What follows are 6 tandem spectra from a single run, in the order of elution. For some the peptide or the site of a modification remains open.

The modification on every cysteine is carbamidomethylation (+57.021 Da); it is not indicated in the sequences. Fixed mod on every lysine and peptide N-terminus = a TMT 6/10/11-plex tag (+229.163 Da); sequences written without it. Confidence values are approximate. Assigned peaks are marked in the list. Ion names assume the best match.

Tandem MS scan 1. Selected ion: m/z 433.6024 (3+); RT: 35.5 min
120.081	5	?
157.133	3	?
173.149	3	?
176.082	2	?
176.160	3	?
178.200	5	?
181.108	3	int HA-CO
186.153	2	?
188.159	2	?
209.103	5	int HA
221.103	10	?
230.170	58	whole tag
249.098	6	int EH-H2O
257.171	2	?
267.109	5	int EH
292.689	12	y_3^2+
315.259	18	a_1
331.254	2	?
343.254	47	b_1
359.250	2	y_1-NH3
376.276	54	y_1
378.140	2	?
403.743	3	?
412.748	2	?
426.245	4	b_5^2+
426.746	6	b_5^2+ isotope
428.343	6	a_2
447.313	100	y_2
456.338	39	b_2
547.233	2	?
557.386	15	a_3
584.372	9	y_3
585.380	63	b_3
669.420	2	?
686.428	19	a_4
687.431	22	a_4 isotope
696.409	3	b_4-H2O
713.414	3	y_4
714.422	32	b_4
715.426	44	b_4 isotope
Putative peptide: LLEEHAK selected as M+1 (prob. 90%)
Explained intensity: 92%
Cleavages seen: 6 of 6
Stretches of unproven order: none

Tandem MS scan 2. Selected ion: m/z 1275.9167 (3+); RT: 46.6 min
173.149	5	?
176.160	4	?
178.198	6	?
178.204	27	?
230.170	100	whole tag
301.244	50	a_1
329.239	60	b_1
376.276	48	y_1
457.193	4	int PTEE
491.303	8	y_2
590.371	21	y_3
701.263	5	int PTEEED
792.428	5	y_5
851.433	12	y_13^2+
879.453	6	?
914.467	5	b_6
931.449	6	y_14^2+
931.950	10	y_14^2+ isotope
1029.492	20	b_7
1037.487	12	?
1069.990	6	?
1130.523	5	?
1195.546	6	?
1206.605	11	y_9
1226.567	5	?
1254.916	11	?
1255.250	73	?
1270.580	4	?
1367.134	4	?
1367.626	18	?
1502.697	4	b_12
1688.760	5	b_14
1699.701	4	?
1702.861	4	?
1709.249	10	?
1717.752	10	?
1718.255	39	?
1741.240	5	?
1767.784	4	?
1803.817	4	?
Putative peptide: VPTEEEDGSSLEADM[Oxidation]ECPNQRPTESSDVDK (prob. 90%)
Mass error: +1.0 ppm
Explained intensity: 58%
Cleavages seen: 12 of 29
Stretches of unproven order: P2-E6, G8-E12, A13-D14, M15-E16, P18-R21, P22-S25, S26-D27

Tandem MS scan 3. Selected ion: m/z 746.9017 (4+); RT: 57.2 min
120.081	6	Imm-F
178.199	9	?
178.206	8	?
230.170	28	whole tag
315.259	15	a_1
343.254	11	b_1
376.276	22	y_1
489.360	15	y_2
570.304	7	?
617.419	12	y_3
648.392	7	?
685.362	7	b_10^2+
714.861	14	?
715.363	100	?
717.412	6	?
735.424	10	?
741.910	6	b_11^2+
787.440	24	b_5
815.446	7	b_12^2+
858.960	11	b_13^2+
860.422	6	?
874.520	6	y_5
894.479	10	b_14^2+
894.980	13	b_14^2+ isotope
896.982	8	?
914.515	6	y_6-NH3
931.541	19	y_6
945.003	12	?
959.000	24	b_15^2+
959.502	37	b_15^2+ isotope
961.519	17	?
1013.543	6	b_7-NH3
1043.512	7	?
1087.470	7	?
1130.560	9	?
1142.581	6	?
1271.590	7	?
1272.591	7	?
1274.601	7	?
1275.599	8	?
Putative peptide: LLESDSRPQNLFSAEHGQEQLK (prob. 99%)
Mass error: +0.3 ppm
Explained intensity: 52%
Cleavages seen: 13 of 21
Stretches of unproven order: L2-D5, S6-N10, Q18-E19

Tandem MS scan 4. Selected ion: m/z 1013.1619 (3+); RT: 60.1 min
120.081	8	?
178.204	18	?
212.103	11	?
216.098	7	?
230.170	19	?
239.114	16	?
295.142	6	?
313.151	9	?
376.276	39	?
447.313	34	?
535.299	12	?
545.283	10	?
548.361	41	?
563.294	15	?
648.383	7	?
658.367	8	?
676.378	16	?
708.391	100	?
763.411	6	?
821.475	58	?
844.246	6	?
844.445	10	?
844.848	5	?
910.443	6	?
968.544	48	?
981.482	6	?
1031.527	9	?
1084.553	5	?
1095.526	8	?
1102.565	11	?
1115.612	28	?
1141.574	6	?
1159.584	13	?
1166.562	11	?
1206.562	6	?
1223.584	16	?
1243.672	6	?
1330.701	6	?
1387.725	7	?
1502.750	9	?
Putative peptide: none found

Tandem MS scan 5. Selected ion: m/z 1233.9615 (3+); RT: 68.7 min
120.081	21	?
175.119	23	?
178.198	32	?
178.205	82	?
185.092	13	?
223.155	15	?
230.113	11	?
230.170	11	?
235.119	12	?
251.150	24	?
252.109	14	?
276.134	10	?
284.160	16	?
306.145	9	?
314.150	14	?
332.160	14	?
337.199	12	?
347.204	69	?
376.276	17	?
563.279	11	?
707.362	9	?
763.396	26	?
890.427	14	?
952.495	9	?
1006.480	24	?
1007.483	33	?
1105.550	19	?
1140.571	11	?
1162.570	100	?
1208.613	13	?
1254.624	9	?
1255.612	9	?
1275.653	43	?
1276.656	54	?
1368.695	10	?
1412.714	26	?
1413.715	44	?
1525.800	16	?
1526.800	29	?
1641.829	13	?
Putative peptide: no confident match

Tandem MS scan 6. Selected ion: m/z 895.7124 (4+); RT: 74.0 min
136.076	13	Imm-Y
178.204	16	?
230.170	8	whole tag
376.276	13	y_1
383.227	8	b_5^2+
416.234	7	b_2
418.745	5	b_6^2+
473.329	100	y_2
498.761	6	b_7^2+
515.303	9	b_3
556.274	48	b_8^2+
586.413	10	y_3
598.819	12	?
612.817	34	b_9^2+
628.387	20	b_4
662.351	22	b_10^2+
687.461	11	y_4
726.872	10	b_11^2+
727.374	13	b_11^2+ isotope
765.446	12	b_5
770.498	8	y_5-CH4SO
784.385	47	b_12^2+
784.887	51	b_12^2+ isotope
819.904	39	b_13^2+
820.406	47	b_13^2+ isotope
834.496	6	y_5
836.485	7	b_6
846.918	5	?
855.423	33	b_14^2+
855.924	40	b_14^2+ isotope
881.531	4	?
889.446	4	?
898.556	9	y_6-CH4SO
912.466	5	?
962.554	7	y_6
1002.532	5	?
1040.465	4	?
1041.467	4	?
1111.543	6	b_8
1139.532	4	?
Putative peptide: ADVIHACDIVEDAAIAYGYNNIQM[Oxidation]TLPK (prob. 99%)
Mass error: +1.4 ppm
Explained intensity: 91%
Cleavages seen: 19 of 27
Stretches of unproven order: A1-D2, I15-I22

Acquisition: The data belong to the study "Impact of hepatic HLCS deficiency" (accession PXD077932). Organism of origin: Mus musculus. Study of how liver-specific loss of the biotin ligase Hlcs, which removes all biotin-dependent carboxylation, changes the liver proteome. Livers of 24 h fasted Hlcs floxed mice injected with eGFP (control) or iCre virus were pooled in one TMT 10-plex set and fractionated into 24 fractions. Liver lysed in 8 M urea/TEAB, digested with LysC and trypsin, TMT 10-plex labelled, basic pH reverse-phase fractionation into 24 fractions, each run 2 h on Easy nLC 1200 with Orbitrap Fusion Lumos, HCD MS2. Experimental condition: run type: fraction series; material: liver; genotype: Hlcs floxed; time: 24 h fasted; tmt mix: eGFP-injected control and iCre-injected Hlcs liver knockout; fraction: 3. Digestion of the proteins employed trypsin. Instrument and fragmentation method: Orbitrap Fusion Lumos, HCD.